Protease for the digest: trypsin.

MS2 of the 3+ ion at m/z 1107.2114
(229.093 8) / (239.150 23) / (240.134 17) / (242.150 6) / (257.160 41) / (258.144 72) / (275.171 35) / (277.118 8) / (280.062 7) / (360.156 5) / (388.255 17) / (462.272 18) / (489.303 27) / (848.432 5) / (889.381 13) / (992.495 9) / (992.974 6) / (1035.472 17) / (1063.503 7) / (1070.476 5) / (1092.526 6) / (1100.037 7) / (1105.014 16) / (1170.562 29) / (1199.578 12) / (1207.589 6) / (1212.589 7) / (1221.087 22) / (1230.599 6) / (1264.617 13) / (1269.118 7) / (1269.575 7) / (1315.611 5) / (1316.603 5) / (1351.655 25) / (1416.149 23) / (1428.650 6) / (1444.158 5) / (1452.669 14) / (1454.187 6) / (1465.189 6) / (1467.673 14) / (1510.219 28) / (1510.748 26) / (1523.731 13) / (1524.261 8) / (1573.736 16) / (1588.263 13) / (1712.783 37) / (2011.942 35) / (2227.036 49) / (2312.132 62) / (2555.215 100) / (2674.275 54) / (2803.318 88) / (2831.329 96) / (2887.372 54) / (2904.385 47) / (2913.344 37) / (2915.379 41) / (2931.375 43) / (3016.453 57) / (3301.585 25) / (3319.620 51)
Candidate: EEAQRSGMYYVNQRWLGGTLTNFETIQK
Assignment confidence: 90%
Monoisotopic mass: 3318.6092 Da
Error: +1.0 ppm
Intensity explained: 49%
Observed mass: 3318.612 Da
Assigned peaks: b22 (2555.215), b24 (2831.329), a24 (2803.318), y2-NH3 (258.144), parent (3319.620), b19 (2227.036), y2-H2O (257.160), b14 (1712.783), y2 (275.171), b16 (2011.942), b20^2 (1170.562), y4 (489.303), b23^2 (1351.655), b21^2 (1221.087), y3 (388.255), b19-H2O^2 (1105.014), b8 (889.381), int. FE (277.118), b18^2 (1063.503), int. IQ (242.150)